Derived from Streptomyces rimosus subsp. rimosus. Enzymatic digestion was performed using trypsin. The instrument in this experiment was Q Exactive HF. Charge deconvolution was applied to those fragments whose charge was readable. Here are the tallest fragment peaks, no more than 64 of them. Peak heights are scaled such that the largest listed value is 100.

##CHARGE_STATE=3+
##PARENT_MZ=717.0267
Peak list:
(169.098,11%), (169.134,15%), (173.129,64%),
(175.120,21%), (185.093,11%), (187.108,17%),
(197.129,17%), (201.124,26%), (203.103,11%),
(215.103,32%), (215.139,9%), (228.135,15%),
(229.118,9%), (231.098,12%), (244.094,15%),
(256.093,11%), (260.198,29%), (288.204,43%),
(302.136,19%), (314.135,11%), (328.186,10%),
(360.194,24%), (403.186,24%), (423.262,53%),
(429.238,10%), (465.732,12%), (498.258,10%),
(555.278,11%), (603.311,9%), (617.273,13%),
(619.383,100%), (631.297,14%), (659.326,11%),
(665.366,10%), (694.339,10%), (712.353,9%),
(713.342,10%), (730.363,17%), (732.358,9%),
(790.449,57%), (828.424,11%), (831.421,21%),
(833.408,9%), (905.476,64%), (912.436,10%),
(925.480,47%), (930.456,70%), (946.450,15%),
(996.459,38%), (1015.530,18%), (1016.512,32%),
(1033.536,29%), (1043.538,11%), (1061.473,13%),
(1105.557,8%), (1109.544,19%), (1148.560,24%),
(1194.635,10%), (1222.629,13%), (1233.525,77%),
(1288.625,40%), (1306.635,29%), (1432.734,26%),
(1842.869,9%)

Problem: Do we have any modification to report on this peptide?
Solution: None.

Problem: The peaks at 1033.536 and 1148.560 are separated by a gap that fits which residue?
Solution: The spacing of 115.024 matches aspartate (D), whose residue mass is 115.027.

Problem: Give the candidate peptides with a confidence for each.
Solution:
  VDITTEALGTDQDGNPVYLK | 0.99

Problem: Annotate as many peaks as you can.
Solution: 187.108 [a(2)]; 215.103 [b(2)]; 260.198 [y(2)]; 302.136 [internal TEA]; 328.186 [b(3)]; 360.194 [internal PVY]; 403.186 [internal TTEA]; 423.262 [y(3)]; 429.238 [b(4)]; 619.383 [y(5)]; 659.326 [b(6)]; 712.353 [b(7)-H2O]; 730.363 [b(7)]; 790.449 [y(7)]; 905.476 [y(8)]; 1015.530 [y(9)-H2O]; 1016.512 [y(9)-NH3]; 1033.536 [y(9)]; 1148.560 [y(10)]; 1288.625 [y(12)-H2O]; 1306.635 [y(12)]

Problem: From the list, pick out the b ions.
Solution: b2, b3, b4, b6 and b7.

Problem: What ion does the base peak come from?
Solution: m/z 619.383 = y(5); the last 5 residues (PVYLK), charge 1+.